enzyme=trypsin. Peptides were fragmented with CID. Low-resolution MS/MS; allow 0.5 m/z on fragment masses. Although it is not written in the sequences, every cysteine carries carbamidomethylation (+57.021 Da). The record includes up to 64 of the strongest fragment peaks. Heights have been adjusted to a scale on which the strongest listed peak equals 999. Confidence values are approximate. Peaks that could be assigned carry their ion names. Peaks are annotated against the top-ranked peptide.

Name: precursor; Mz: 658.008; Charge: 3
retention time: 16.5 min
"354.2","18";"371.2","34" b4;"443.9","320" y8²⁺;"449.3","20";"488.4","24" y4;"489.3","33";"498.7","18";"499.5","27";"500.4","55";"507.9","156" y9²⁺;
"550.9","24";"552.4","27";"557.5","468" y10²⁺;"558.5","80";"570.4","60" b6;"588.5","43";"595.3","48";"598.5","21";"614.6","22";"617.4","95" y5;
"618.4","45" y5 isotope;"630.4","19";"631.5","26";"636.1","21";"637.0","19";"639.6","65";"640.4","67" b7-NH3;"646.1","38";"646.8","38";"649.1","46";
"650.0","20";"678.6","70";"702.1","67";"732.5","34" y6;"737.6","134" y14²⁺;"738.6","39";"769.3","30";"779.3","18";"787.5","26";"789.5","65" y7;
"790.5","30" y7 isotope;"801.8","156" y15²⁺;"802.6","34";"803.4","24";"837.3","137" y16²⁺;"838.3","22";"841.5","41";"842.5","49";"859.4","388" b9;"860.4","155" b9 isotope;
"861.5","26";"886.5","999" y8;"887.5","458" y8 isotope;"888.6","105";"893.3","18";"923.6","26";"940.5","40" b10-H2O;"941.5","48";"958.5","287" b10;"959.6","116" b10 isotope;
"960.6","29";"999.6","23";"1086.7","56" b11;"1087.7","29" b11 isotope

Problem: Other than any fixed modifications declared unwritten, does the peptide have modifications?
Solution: No.

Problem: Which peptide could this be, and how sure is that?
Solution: GNQAKASSDVKPGDELTVR
Assignment confidence: 0.99

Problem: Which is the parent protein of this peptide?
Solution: RQC P-site tRNA stabilizing factor (rqcP, P37557), residues 32 to 50.